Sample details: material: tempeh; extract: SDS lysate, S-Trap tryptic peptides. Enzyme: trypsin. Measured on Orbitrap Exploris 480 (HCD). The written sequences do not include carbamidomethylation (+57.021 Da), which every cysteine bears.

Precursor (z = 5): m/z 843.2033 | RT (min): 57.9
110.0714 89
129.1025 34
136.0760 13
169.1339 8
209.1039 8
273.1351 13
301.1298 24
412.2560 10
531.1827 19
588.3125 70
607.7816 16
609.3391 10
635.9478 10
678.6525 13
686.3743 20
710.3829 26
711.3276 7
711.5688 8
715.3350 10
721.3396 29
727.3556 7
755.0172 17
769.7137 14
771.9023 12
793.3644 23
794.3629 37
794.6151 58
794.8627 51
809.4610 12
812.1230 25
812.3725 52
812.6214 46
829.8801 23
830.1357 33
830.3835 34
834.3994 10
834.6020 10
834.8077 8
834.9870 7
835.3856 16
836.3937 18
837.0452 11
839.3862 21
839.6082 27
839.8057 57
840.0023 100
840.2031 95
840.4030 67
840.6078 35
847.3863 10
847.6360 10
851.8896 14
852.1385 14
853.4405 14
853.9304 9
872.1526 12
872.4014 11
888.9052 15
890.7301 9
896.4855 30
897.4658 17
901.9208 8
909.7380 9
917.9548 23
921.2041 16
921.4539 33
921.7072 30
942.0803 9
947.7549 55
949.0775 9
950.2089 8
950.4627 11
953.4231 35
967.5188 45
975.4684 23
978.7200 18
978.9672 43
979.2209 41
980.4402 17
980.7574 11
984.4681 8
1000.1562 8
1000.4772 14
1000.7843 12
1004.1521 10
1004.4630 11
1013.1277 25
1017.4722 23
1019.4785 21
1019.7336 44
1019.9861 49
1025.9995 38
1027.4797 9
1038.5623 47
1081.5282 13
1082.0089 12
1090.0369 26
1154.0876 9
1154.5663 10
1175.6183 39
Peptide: HYDDQGRKVDEYGNVEKQTDEYGNPVHAASVTYVATR (prob. 0.99)
Monoisotopic mass: 4210.9580 Da
Mass error: +5.2 ppm
Matched intensity: 54%
Bonds covered: 21 of 36
Matched peaks: 609.34 [y5] | 710.38 [y6] | 809.46 [y7] | 896.49 [y8] | 967.52 [y9] | 1038.56 [y10] | 1175.62 [y11] | 588.31 [y11++] | 686.37 [y13++] | 771.90 [y15++] | 853.44 [y16++] | 917.95 [y17++] | 975.47 [y18++] | 1026.00 [y19++] | 1090.04 [y20++] | 1154.09 [y21++] | 769.71 [y21+++] | 1000.16 [y27+++] | 301.13 [b2] | 531.18 [b4] | 1000.48 [b8] | 607.78 [b10++] | 888.91 [b15++] | 953.42 [b16++] | 635.95 [b16+++] | 1017.47 [b17++] | 678.65 [b17+++] | 721.34 [b18+++] | 755.02 [b19+++] | 793.36 [b20+++] | 890.73 [b22+++] | 909.74 [b23+++] | 947.75 [b24+++] | 1013.13 [b26+++] | 1081.53 [b9-H2O] | 273.14 [a2] | 839.61 [prec-H2O^5] | 839.81 [prec-NH3^5] | 209.10 [internal HA] | 110.07 [H immonium] | 136.08 [Y immonium] | 840.00 [prec-NH3^5 isotope] | 840.20 [prec-NH3^5 2nd isotope] | 840.40 [prec-NH3^5 3rd isotope]